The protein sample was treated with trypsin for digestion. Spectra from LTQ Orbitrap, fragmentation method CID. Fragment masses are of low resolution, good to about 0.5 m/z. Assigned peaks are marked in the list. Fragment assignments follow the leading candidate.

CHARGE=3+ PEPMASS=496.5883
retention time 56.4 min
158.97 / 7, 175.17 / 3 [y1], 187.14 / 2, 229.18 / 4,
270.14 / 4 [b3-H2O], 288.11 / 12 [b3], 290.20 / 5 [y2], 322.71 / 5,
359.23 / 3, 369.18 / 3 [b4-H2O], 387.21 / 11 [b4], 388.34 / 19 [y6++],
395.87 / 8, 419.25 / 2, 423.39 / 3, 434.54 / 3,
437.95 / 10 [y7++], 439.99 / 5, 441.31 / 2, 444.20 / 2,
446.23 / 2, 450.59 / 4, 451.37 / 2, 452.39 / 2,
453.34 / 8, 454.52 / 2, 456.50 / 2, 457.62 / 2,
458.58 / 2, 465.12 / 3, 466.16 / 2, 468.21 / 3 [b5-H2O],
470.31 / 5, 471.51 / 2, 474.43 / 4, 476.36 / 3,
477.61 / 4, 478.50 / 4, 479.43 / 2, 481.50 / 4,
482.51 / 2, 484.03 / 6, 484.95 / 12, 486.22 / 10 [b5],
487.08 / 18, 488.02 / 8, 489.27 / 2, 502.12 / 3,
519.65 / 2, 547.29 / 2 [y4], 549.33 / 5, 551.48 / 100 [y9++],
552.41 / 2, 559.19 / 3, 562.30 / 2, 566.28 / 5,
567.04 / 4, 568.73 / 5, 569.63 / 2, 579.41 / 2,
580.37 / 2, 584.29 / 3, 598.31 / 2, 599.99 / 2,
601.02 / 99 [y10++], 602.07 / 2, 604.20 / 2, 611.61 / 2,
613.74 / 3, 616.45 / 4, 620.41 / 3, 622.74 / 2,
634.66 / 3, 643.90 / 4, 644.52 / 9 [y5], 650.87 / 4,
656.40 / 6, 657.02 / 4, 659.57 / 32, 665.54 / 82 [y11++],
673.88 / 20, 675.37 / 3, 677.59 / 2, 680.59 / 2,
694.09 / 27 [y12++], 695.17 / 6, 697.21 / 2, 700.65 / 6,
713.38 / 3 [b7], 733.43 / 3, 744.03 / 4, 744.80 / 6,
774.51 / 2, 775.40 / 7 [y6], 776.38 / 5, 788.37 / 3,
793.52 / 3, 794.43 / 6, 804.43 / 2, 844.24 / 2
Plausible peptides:
  TGEVVQVMPKEDR (0.99)
Mods: none
Calculated mass: 1486.7450 Da
Matched intensity: 54%
Neutral mass: 1486.743 Da
Stretches of unproven order: K10-E11